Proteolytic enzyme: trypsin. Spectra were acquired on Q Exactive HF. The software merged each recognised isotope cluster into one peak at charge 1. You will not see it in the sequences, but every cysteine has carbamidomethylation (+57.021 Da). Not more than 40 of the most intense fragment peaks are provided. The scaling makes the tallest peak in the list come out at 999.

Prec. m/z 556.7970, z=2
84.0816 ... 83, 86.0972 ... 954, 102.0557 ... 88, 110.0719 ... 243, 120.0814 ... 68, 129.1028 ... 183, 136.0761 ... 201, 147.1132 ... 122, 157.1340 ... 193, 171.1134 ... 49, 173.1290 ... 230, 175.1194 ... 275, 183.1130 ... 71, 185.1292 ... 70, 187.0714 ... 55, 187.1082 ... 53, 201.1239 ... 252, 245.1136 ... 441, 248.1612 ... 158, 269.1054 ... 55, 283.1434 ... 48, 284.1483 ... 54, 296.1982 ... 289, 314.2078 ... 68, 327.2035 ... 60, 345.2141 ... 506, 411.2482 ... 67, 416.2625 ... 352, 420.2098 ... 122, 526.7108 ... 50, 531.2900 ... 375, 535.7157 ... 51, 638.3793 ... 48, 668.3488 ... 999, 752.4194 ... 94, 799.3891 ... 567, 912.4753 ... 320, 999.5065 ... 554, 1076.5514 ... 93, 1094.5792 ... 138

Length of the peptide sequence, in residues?
10 residues long.

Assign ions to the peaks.
175.1194 → y1
416.2625 → y4
531.2900 → y5
668.3488 → y6
799.3891 → y7
912.4753 → y8
999.5065 → y9
201.1239 → b2
314.2078 → b3
183.1130 → b2-H2O
296.1982 → b3-H2O
173.1290 → a2
157.1340 → LA-CO internal
171.1134 → GL internal
185.1292 → LA internal
269.1054 → MH internal
86.0972 → Imm-L/I
110.0719 → Imm-H

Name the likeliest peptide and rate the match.
1) ISLMHDGLAR: very strong

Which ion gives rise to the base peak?
m/z 668.3488, ion y6, the last 6 residues (HDGLAR), charge 1+.

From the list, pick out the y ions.
y1, y4, y5, y6, y7, y8 and y9.

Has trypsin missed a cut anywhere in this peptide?
Count: 0.

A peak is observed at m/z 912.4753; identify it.
The ion observed at m/z 912.4753 is y8. It represents the last 8 residues (LMHDGLAR), charge 1+.